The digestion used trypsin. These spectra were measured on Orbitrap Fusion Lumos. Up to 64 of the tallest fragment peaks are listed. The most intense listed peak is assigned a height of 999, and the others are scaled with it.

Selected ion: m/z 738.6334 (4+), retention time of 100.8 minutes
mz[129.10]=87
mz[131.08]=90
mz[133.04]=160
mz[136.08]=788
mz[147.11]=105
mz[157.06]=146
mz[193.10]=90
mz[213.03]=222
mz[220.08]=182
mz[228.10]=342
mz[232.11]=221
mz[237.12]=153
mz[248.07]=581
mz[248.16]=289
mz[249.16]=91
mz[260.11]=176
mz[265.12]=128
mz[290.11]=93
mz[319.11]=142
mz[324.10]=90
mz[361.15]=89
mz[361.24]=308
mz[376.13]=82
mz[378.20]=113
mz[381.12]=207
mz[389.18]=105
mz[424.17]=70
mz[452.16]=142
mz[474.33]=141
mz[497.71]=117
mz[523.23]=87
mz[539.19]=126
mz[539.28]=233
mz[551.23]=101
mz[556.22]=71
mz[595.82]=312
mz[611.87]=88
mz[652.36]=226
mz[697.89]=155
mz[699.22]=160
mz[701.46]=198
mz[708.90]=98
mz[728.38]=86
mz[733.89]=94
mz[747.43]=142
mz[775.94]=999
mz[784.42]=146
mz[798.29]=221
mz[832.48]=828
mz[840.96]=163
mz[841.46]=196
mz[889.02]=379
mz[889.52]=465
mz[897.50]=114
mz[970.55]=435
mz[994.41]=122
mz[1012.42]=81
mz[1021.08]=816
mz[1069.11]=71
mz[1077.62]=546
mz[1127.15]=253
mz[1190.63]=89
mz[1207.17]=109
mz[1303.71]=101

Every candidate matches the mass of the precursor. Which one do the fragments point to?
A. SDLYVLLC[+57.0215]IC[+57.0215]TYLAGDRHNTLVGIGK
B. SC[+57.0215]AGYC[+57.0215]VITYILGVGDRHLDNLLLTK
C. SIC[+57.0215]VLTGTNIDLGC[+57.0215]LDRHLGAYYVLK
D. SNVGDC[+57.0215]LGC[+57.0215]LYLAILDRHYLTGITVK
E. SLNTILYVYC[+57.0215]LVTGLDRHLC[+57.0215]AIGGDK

SC[+57.0215]AGYC[+57.0215]VITYILGVGDRHLDNLLLTK, listed as B. The b and y ion matches total 1 for A, 23 for B, 2 for C, 1 for D and 1 for E.

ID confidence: 99%
Fragment assignments:
129.10  y1-H2O
133.04  Imm-C(cam)
136.08  Imm-Y
147.11  y1
220.08  a2
232.11  C[+57.0215]V-CO internal
237.12  TY-CO internal
248.07  b2
248.16  y2
260.11  C[+57.0215]V internal
265.12  TY internal
319.11  b3
324.10  YC[+57.0215] internal
361.24  y3
376.13  b4
378.20  ITY internal
381.12  GYC[+57.0215] internal
452.16  C[+57.0215]AGY internal
474.33  y4
539.19  b5
611.87  y10++
697.89  y12++
699.22  b6
701.46  y6
747.43  y13++
775.94  y14++
798.29  b7
832.48  y15++
889.02  y16++
889.52  y16++ isotope
970.55  y17++
994.41  b9-H2O
1012.42  b9
1021.08  y18++
1069.11  y19-NH3++
1077.62  y19++
1127.15  y20++
1207.17  y21++